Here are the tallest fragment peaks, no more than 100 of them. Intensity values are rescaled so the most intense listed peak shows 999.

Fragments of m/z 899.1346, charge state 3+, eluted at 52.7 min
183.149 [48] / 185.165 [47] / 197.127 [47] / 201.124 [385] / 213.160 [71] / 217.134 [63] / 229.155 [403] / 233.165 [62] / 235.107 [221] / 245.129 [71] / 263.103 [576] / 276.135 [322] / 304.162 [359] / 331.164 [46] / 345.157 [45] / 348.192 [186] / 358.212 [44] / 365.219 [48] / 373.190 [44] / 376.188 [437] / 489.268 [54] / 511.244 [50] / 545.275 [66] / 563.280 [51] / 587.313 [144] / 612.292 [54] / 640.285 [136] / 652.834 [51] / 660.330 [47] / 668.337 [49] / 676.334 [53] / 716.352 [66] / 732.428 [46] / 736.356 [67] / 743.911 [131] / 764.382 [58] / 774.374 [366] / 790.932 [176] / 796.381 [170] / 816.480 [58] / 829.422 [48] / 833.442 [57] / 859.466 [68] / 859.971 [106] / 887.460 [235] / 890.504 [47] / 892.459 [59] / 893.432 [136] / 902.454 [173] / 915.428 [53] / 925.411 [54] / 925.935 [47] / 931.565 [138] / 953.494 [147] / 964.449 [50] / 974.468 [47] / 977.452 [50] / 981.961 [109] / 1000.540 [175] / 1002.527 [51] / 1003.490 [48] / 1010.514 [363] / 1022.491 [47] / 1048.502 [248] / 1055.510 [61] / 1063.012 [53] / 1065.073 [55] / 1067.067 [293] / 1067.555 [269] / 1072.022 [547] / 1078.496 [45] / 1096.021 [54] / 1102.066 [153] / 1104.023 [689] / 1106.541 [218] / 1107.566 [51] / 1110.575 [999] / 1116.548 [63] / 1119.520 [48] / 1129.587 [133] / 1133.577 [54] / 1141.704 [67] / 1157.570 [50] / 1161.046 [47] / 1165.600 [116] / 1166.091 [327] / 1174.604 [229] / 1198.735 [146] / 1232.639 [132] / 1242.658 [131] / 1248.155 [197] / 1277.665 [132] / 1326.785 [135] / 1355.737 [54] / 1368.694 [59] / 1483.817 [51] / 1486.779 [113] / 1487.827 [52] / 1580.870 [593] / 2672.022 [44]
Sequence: SLFQSINGMHPQLLELLNQLDER (secure)
Modifications: none | Molecular formula: C118H191N33O37S | Calculated mass: 2694.3799 Da | Error: +0.8 ppm | Explained intensity: 44% | Backbone bonds with an ion: 17 of 22 | Source protein: Hepatocyte growth factor-regulated tyrosine kinase substrate (HGS, O14964) | Stretches of unproven order: S1-L2, G8-M9, Q19-D21, E22-R23
Assignments: 1110.575 (y19^2) | 1580.870 (y13) | 201.124 (b2) | 774.374 (y6) | 1010.514 (y17^2) | 304.162 (y2) | 1166.091 (y20-NH3^2) | 276.135 (FQ internal) | 1067.067 (y18^2) | 887.460 (y7) | 1174.604 (y20^2) | 1248.155 (y21^2) | 348.192 (b3) | 790.932 (y13^2) | 1000.540 (y8) | 1102.066 (y19-NH3^2) | 953.494 (y16^2) | 1129.587 (y9) | 1242.658 (y10) | 1165.600 (y20-H2O^2) | 859.971 (y14^2 isotope) | 859.466 (y14^2) | 545.275 (b5-H2O) | 1355.737 (y11) | 1483.817 (y12) | 563.280 (b5) | 829.422 (b8-H2O) | 660.330 (y5)

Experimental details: The sample derives from Homo sapiens. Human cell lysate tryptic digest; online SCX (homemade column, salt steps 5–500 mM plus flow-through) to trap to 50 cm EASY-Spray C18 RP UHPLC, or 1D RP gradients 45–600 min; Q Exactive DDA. Sample details: run type: fraction series; material: cell lysate tryptic digest; method: 2D SCX-RP UHPLC-MS/MS, short gradients; fraction: SCX 100 mM salt step. Fragmentation technique: HCD.